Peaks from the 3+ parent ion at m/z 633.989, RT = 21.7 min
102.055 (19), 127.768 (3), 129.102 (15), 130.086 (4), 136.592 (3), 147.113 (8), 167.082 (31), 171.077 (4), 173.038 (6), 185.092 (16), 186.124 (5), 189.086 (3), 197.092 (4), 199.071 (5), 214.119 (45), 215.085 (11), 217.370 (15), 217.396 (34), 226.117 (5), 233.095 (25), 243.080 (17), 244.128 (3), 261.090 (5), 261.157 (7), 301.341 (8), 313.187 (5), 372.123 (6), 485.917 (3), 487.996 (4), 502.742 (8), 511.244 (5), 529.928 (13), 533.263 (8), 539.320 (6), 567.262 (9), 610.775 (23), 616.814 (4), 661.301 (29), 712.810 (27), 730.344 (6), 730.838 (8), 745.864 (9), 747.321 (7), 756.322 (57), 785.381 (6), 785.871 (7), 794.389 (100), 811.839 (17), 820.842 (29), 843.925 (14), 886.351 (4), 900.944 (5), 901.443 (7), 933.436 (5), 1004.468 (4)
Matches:
  VNVPEESRNGETSPRTK, probability 0.90
Mods: none
Molecular formula: C77H130N26O30
Calculated monoisotopic mass: 1898.9446 Da
Backbone bonds with an ion: 5 of 16
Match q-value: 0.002
Species: Mus musculus
Neutral mass: 1898.945 Da
Peak annotations:
  147.113 y(1)
  745.864 y(13)²⁺
  794.389 y(14)²⁺
  529.928 y(14)³⁺
  843.925 y(15)²⁺
  900.944 y(16)²⁺
  214.119 b(2)
  313.187 b(3)
  129.102 y(1)-H2O
  130.086 y(1)-NH3
  785.381 y(14)-H2O²⁺
  785.871 y(14)-NH3²⁺
  197.092 b(2)-NH3
  186.124 a(2)
  102.055 imm E
  901.443 y(16)²⁺ 13C

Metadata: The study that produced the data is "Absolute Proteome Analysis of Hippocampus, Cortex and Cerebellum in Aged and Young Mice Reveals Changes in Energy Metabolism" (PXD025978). The origin of the sample is Mus musculus. Experimental condition: strain: C57BL/10J; extract: SDS lysate, MED FASP LysC and trypsin digest. Digest: trypsin. Instrument: Q Exactive HF (fragmentation by HCD).